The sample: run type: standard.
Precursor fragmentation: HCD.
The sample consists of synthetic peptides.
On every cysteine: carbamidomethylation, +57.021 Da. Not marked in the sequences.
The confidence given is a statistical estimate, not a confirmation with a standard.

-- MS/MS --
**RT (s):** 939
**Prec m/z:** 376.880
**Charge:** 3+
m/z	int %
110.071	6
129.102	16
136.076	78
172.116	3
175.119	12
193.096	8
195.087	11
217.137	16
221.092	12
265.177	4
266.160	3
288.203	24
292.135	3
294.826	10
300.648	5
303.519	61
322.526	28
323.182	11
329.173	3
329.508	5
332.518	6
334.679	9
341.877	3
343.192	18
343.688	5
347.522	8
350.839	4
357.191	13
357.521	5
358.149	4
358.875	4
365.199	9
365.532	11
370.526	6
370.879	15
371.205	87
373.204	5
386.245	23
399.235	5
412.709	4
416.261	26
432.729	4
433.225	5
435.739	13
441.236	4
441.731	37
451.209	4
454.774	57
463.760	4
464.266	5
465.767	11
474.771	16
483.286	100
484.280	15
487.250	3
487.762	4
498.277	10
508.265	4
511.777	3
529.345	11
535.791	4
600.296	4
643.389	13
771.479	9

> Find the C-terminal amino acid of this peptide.
Residue: arginine (R).

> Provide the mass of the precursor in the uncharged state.
Result 1127.618 Da; calc: (m/z − 1.00728) × 3.

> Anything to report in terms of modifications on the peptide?
Modifications to report: none.

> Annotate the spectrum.
  110.07 Imm-H
  136.08 Imm-Y
  175.12 y1
  193.10 a2
  195.09 int(GH)
  221.09 b2
  265.18 y4^2+
  266.16 int(HK)
  288.20 y2
  292.14 b5-NH3^2+
  300.65 b5^2+
  303.52 y7^3+
  322.53 y8^3+
  323.18 int(GHK)
  357.19 b6^2+
  358.15 b3
  370.88 p-H2O^3+
  371.21 p-NH3^3+
  386.25 y6^2+
  399.24 y3-NH3
  412.71 b7-NH3^2+
  416.26 y3
  454.77 y7^2+
  474.77 y8-NH3^2+
  483.29 y8^2+
  529.35 y4
  643.39 y5
  771.48 y6

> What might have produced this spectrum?
YGHKNLQLR
How sure: 0.99